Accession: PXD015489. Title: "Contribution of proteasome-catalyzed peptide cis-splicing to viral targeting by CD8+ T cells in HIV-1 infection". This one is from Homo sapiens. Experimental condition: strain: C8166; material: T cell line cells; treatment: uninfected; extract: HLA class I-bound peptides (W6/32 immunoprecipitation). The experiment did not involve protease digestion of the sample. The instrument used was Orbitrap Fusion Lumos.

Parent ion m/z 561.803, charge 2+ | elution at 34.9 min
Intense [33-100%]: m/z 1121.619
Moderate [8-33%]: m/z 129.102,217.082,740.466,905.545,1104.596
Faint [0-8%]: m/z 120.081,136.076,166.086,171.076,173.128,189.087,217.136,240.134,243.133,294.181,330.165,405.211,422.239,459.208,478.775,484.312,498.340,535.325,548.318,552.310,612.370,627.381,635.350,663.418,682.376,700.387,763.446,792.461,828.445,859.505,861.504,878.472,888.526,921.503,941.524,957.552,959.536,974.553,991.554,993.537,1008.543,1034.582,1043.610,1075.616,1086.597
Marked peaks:
548.318  y4
635.350  y5 +S
763.446  y6 +K
878.472  y7 +D
991.554  y8 +L
941.524  b8
217.136  a2
136.076  imm. Y
Candidate: MLDKSPIRY (0.90)
Modifications: none
Formula: C50H83N13O14S
Calculated monoisotopic mass: 1121.5903 Da
Bonds covered: 6 of 8
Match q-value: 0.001
Source protein: Acylamino-acid-releasing enzyme (APEH, P13798)
Location: 651-659
Protein's organism: Homo sapiens
Observed mass: 1121.591 Da
Residues the ladder does not order: P6-R8
Likely also present: SELEKIQKF (2+, m/z 561.31): y1 166.086, b2 217.082, y2 294.181, b3 330.165, y3 422.239, b4 459.208, y4 535.325, y5 663.418, b6 700.387, y6 792.461, b7 828.445, y7 905.545, y8 1034.582